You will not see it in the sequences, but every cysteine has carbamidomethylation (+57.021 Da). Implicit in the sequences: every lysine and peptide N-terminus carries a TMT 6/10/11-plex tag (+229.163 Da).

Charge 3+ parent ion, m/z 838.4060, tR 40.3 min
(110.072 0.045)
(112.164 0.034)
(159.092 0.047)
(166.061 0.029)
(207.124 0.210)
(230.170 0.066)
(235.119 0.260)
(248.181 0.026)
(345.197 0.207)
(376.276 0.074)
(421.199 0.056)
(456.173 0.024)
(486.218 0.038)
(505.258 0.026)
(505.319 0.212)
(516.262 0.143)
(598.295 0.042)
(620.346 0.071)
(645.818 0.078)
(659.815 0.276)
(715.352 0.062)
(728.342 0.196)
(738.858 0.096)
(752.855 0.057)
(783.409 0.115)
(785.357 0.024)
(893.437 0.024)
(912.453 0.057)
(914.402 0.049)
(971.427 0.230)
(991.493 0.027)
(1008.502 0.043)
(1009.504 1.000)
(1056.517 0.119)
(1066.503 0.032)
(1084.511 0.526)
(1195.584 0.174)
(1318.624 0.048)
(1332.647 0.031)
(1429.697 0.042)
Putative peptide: N[+0.9840]GNPN[+0.9840]GEGLPHWPEYDEK (very high)
Modified residues: deamidation on N1 and deamidation on N5
Precursor mass error: +2.0 ppm
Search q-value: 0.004
From protein: Carboxylic ester hydrolase (Ces1b, D3Z5G7)
Organism: Mus musculus
What each peak is: 110.072 [imm(H)]; 159.092 [imm(W)]; 207.124 [internal PH-CO]; 230.170 [whole tag]; 235.119 [internal PH]; 345.197 [b1]; 376.276 [y1]; 421.199 [internal PHW]; 456.173 [internal PN[+0.9840]GEG]; 505.258 [y6^2]; 505.319 [y2]; 516.262 [b3]; 598.295 [y7^2]; 620.346 [y3]; 659.815 [b11^2]; 715.352 [y9^2]; 728.342 [b5]; 752.855 [b12^2]; 783.409 [y4]; 785.357 [b6]; 893.437 [y13^2]; 912.453 [y5]; 914.402 [b7]; 971.427 [b8]; 991.493 [y6-H2O]; 1009.504 [y6]; 1056.517 [a9]; 1066.503 [b9-H2O]; 1084.511 [b9]; 1195.584 [y7]; 1318.624 [b11]; 1332.647 [y8]; 1429.697 [y9]

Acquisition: Sample source (organism): Mus musculus. Sample conditions: strain: NOD; fraction: HiRIEF fraction 02. Proteolytic enzyme: trypsin. Instrument = Q Exactive HF; fragmentation = HCD.